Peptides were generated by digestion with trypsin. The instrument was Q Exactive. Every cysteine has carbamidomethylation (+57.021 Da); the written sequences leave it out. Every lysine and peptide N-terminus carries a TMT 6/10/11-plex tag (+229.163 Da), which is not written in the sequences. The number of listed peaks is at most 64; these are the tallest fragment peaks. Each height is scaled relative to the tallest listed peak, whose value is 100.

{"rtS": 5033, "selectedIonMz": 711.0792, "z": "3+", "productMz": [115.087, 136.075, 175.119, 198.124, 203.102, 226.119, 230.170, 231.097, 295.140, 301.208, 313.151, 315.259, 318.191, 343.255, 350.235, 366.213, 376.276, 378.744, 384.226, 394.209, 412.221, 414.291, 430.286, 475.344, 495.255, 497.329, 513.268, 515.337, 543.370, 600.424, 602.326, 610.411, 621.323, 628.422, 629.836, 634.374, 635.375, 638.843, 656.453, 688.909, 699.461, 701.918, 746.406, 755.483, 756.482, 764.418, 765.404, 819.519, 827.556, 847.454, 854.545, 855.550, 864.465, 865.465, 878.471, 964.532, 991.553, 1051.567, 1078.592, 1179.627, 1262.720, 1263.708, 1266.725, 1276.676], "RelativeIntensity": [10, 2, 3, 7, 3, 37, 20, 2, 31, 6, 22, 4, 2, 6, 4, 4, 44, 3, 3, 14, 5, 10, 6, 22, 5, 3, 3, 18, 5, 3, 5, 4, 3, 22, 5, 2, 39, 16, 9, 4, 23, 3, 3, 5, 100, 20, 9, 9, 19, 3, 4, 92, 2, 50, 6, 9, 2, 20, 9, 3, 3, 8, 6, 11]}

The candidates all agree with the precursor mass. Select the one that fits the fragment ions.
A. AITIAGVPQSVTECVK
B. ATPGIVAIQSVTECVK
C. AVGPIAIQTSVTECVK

The peptide is AITIAGVPQSVTECVK (A). The number of matched b and y ions is 18 for A, 10 for B and 9 for C.

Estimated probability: 99%
Annotation: b6 (756.482) | b7 (855.550) | y5 (865.465) | y1 (376.276) | y3 (635.375) | int. PQ (226.119) | int. PQS-H2O (295.140) | b5 (699.461) | int. PQS (313.151) | y2 (475.344) | b4 (628.422) | y7 (1051.567) | y4 (764.418) | tag ion (230.170) | a7 (827.556) | b3 (515.337) | y9 2+ (638.843) | y9 (1276.676) | b2 (414.291) | y6 (964.532) | int. PQ-CO (198.124) | b1 (301.208) | int. VPQS (412.221) | y9-H2O 2+ (629.836) | b4-H2O (610.411) | int. TE-CO (203.102) | b3-H2O (497.329) | y4-H2O (746.406) | y8 (1179.627) | y5-H2O (847.454) | int. PQSVT (513.268) | int. TE (231.097) | y3 2+ (318.191)
Looks chimeric with: LSILYPATTGR, 2+, precursor 710.92. Ions: y1 (175.119) | b2 (430.286) | b3 (543.370) | y6 (602.326) | b4 (656.453) | b5 (819.519) | y8 (878.471) | y9 (991.553) | y10 (1078.592)